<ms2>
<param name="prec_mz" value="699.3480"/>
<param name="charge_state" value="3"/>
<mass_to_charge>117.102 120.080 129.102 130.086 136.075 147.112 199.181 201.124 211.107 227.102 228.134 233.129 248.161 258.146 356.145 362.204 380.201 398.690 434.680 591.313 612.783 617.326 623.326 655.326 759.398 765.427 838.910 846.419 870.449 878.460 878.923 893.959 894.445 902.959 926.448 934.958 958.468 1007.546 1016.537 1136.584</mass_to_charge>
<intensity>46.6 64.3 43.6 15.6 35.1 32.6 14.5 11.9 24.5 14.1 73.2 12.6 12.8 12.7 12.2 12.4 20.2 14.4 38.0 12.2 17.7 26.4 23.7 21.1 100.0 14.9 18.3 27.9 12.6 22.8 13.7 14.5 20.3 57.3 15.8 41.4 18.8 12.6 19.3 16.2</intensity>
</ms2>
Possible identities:
- VQLNLM[Oxidation]DLVSGIPATQSQK and a calcium ion in place of two protons (+37.947 Da), position not fixed by the fragments (confidence 40%)
Fragment annotation: 147.112 y1 +K, 362.204 y3 +SQ, 591.313 y5 +TQ, 759.398 y7 +PA, 380.201 y7²⁺, 1016.537 y10 +SGI, 934.958 y17²⁺, 228.134 b2 +VQ, 129.102 y1-H2O, 130.086 y1-NH3, 258.146 y2-NH3, 902.959 y17-CH4SO²⁺, 926.448 y17-NH3²⁺, 211.107 b2-NH3

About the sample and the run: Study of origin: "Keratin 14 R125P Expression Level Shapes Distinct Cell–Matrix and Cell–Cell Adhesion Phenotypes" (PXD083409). organism=Homo sapiens. The protease here was trypsin. Mass spectrometer used: Q Exactive HF.